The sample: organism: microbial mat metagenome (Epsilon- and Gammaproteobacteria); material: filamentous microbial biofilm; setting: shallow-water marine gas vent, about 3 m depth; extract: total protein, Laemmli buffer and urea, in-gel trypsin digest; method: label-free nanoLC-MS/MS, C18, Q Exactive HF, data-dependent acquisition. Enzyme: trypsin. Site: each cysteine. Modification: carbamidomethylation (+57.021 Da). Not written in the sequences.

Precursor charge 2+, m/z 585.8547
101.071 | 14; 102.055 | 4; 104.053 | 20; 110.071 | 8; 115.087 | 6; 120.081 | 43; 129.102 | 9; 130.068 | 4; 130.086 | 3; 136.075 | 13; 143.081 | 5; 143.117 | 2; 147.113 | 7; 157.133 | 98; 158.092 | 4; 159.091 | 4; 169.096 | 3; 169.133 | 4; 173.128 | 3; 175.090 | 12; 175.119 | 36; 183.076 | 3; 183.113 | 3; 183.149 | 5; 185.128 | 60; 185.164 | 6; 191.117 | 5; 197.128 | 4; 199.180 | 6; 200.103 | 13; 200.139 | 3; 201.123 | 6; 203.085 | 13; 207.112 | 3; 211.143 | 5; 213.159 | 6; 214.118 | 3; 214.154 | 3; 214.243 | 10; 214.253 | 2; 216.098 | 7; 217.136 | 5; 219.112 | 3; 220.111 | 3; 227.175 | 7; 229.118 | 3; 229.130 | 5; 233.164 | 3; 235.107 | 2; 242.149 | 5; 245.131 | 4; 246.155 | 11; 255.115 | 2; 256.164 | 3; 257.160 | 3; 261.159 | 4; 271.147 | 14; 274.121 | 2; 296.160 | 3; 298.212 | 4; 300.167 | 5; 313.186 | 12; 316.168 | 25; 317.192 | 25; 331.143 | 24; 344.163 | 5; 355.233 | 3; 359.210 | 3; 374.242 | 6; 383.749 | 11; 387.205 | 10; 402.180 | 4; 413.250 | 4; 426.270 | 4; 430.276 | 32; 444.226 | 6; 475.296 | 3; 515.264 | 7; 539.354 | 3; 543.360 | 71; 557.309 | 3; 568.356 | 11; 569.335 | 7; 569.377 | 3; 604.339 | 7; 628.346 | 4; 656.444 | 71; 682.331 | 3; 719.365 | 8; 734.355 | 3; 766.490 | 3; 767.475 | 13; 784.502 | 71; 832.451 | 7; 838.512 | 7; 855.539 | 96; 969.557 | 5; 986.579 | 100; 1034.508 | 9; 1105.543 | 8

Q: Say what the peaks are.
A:
Imm-Q 101.071
Imm-M 104.053
AA-CO internal 115.087
AA internal 143.081
a2 157.133
y1-NH3 158.092
MA-CO internal 175.090
y1 175.119
b2 185.128
IL-CO internal 199.180
AQ internal 200.103
MA internal 203.085
QI-CO internal 214.154
IM-CO internal 217.136
IL internal 227.175
y2-NH3 229.130
QI internal 242.149
IM internal 245.131
y2 246.155
LAA internal 256.164
LLA internal 298.212
y3-NH3 300.167
AQI internal 313.186
b3 316.168
y3 317.192
MAQ internal 331.143
QIL internal 355.233
a4 359.210
b4 387.205
y4-NH3 413.250
AQIL internal 426.270
y4 430.276
IMAQ internal 444.226
b5 515.264
y5 543.360
b6 628.346
y6 656.444
y7-NH3 767.475
y7 784.502
y8-NH3 838.512
y8 855.539
y9-NH3 969.557
y9 986.579

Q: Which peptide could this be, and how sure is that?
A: AIMAQILLAAR (prob. 99%)

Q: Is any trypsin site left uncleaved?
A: The peptide contains none.

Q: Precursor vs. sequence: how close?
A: Theoretical m/z 585.8550; mass error -0.5 ppm.